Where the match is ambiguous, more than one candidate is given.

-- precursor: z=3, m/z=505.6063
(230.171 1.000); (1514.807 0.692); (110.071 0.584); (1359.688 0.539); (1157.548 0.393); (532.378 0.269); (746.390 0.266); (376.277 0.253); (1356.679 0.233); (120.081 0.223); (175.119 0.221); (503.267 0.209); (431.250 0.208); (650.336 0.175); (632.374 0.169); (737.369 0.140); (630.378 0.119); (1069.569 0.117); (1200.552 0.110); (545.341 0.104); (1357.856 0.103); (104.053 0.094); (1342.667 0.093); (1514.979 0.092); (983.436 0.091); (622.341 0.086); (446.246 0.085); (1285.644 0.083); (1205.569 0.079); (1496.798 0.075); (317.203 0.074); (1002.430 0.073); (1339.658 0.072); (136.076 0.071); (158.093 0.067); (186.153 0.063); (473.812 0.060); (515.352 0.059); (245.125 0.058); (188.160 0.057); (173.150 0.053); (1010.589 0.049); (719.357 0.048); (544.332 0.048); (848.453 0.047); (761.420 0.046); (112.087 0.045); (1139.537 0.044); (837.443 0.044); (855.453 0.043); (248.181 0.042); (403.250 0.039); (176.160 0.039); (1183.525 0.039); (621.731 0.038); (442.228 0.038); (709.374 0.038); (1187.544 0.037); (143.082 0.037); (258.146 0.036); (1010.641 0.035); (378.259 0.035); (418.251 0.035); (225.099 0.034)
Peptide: [TMT6plex]-SEGFSMDRK[TMT6plex] 99%
Molecular formula: C59[13C]8H109N15[15N]2O20S
Mass error: +0.4 ppm
Bond coverage: 7 of 8
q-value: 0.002
Protein: Hepatoma-derived growth factor-related protein 2 (HDGFL2, Q7Z4V5)
Precursor neutral mass: 1513.797 Da
Peak annotations:
cleaved tag	230.171
prec	1514.807
y(2)	532.378
y(1)	376.277
imm F	120.081
b(3)	503.267
b(4)	650.336
b(5)	737.369
y(3)-NH3	630.378
y(7)	1069.569
imm M	104.053
b(7)	983.436
a(4)	622.341
b(2)	446.246
b(1)	317.203
y(2)-NH3	515.352
b(5)-H2O	719.357
y(5)-NH3	848.453
y(4)-NH3	761.420
imm R-NH3	112.087
b(8)	1139.537
a(5)	709.374
a(2)	418.251

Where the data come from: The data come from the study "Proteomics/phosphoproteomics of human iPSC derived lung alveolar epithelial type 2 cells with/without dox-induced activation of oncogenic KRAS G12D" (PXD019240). In terms of species, the sample is from Homo sapiens. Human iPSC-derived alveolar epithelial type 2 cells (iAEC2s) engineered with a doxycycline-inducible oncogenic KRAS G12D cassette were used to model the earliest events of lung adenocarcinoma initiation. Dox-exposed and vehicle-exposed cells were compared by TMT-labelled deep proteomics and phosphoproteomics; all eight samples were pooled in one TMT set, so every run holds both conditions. Recorded for this sample: strain: iPSC line with NKX2-1 GFP and SFTPC tdTomato reporters; material: iPSC-derived alveolar epithelial type 2 cells; genotype: doxycycline-inducible KRAS G12D in AAVS1; extract: whole proteome; tmt mix: doxycycline vs vehicle. The peptides result from digestion with trypsin. Source instrument: Q Exactive HF-X. Fragment m/z values are singly charged equivalents where a charge could be assigned, and as recorded otherwise.